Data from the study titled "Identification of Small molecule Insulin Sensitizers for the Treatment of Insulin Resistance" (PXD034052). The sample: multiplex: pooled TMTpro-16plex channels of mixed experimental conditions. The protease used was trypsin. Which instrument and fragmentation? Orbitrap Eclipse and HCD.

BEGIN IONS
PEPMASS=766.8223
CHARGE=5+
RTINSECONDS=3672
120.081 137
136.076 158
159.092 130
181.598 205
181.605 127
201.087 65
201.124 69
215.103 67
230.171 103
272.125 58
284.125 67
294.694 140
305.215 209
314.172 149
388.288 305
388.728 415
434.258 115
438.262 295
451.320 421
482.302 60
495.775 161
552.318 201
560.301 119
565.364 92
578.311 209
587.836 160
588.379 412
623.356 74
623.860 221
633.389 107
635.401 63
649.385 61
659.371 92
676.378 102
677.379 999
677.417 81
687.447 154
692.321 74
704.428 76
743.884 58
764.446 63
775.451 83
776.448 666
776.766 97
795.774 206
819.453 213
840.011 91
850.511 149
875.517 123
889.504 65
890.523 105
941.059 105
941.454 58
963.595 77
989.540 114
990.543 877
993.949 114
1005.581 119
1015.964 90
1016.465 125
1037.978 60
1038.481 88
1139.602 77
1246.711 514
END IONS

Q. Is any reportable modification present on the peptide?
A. Yes, it carries a TMTpro tag on the N-terminus, a TMTpro tag on K20 and a TMTpro tag on K28.

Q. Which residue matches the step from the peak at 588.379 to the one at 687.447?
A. The spacing of 99.068 matches valine (V), whose residue mass is 99.068.

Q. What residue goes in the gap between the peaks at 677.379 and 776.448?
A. The distance between the peaks is 99.069, which fits the residue mass of valine (V), 99.068.

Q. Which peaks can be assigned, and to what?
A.
451.320,y1
588.379,y2
294.694,y2^2+
687.447,y3
850.511,y4
963.595,y5
482.302,y5^2+
1246.711,y8
623.860,y8^2+
840.011,y9^2+
941.059,y11^2+
1005.581,y12^2+
776.766,y15^3+
795.774,y16^3+
819.453,y17^3+
434.258,b1
578.311,b3
677.379,b4
776.448,b5
875.517,b6
990.543,b7
560.301,b3-18
659.371,b4-18
649.385,a4
201.087,internal AE
215.103,internal VD
272.125,internal AAE
284.125,internal PGE
314.172,internal VVD
635.401,internal TTK(tmtpro)
764.446,internal ETTK(tmtpro)
120.081,immonium F
136.076,immonium Y
305.215,intact tag

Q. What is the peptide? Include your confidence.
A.
  (tmtpro)-EGSVVVDLAAEAGGNFETTK(tmtpro)PGELYVHK(tmtpro) (confidence 99%)

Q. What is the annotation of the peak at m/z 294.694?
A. m/z 294.694 is assigned as y2^2+, that is, the last 2 residues (HK), charge 2+.